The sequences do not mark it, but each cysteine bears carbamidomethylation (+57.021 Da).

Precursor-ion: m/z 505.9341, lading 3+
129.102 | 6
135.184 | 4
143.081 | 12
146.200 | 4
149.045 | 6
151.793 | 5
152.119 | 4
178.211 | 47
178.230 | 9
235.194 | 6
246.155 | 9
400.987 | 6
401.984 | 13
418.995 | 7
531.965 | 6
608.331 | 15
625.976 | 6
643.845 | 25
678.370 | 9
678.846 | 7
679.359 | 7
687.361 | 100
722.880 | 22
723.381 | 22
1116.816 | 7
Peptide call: AASAAREELK(gg)EAR
Reliability: 0.90
Not ruled out: none
PTMs: a diglycine remnant of ubiquitin on K10; Theoretical neutral mass: 1514.7801 Da; Precursor mass error: +0.2 ppm; Source protein: Lamin-B2 (LMNB2, Q03252); Species: Homo sapiens; Neutral mass: 1514.780 Da; Residues whose order the peaks leave open: A5-E11, A12-R13
Annotation: y2 +AR 246.155, y9++ 608.331, y10++ +A 643.845, y11++ +S 687.361, y12++ +A 722.880, b2 +AA 143.081, y11-NH3++ 678.846, y12++ M+1 723.381

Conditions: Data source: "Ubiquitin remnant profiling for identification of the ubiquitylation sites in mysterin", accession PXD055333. The material is from Homo sapiens. Conditions of this sample: strain: HEK293T; material: cells; genotype: mysterin ATPase mutant (K2426A/K2775A) overexpression; extract: K-ε-GG ubiquitin remnant peptide enrichment. The digesting enzyme was trypsin. Run on Orbitrap Fusion Lumos, fragmented with HCD.